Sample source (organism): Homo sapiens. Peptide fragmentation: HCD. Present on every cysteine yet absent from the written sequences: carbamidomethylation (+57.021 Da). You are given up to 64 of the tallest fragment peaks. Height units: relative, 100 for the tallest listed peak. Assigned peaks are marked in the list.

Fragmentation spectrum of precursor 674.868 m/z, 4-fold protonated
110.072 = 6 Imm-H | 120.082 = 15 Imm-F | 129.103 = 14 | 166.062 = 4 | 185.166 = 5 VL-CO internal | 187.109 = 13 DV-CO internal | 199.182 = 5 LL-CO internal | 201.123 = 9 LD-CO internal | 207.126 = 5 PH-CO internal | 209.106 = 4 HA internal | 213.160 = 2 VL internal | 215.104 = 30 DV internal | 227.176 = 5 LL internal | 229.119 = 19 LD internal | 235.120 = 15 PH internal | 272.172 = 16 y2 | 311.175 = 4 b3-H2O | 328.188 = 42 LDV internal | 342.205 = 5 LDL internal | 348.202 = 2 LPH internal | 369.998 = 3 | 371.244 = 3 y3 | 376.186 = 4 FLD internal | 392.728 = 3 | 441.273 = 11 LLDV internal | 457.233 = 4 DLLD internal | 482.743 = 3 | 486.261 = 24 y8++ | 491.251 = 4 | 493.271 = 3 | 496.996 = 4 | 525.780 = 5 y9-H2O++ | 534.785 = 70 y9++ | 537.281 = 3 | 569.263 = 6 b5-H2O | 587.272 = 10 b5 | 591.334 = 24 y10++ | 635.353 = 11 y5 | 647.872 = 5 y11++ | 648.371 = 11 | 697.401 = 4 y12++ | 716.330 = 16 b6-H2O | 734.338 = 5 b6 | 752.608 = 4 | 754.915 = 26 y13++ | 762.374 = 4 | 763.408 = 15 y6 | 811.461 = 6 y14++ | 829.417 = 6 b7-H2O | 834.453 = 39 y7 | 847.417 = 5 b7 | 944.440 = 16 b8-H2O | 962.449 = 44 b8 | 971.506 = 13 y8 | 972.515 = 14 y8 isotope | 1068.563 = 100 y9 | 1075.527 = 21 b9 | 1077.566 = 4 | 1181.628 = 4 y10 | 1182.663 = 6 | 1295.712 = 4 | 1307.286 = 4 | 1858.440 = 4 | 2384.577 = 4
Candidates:
1) EAKEEFLDLLDVLLPHAQTYVPR: near certain, 99%
Calculated mass: 2695.4221 Da
Explained intensity: 89%
Bonds covered: 16 of 22
Protein: U6 snRNA phosphodiesterase 1 (USB1, Q9BQ65)
Residues: 90-112
Residues whose order the peaks leave open: E1-E5, T19-Y20, P22-R23